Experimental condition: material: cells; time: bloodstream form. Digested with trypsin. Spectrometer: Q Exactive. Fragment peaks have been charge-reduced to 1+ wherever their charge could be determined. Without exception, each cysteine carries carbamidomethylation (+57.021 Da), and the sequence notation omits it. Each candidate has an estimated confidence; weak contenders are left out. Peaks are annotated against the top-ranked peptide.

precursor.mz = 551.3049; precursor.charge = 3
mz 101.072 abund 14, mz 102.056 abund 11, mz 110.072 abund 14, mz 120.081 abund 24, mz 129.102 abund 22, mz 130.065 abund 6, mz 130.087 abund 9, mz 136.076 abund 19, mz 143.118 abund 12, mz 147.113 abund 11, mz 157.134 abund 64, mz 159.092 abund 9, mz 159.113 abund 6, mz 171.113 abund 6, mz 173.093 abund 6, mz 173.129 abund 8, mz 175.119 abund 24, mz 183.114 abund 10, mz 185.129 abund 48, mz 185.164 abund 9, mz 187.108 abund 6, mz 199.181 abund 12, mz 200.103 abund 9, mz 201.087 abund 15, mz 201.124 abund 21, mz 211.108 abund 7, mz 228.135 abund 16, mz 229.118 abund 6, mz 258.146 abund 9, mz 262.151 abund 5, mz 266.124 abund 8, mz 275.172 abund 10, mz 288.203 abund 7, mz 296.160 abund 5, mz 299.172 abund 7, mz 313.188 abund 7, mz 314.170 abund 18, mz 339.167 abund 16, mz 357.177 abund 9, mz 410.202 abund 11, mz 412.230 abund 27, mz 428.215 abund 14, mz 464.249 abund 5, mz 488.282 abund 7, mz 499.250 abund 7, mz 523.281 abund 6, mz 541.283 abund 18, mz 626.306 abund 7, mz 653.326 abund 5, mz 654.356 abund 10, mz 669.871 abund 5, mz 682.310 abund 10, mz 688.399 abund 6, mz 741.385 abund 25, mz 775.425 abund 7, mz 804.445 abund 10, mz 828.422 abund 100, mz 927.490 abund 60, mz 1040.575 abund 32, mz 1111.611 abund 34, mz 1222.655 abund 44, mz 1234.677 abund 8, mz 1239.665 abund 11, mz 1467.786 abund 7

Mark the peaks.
[(147.11, "y1 +K"), (275.17, "y2 +Q"), (412.23, "y3 +H"), (654.36, "y5 +LE"), (741.39, "y6 +S"), (828.42, "y7 +S"), (927.49, "y8 +V"), (464.25, "y8^2"), (1040.58, "y9 +L"), (1111.61, "y10 +A"), (1239.67, "y11 +Q"), (669.87, "y12^2 +V"), (1467.79, "y13 +E"), (185.13, "b2 +LA"), (314.17, "b3 +E"), (129.10, "y1-H2O"), (130.09, "y1-NH3"), (258.15, "y2-NH3"), (296.16, "b3-H2O"), (157.13, "a2"), (159.11, "int(VS-CO)"), (173.09, "int(AE-CO)"), (173.13, "int(SL-CO)"), (183.11, "int(SL-H2O)"), (187.11, "int(VS)"), (200.10, "int(QA)"), (201.09, "int(AE)"), (201.12, "int(SL)"), (211.11, "int(EV-H2O)"), (228.14, "int(VQ)"), (229.12, "int(EV)"), (266.12, "int(HQ)"), (299.17, "int(VQA)"), (313.19, "int(QAL)"), (339.17, "int(EVQ-H2O)"), (357.18, "int(EVQ)"), (428.22, "int(AEVQ)"), (101.07, "Imm-Q"), (102.06, "Imm-E"), (110.07, "Imm-H")]

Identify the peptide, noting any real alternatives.
LAEVQALVSSLEHQK, probability 99%

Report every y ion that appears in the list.
y1, y2, y3, y5, y6, y7, y8, y9, y10, y11, y12 and y13.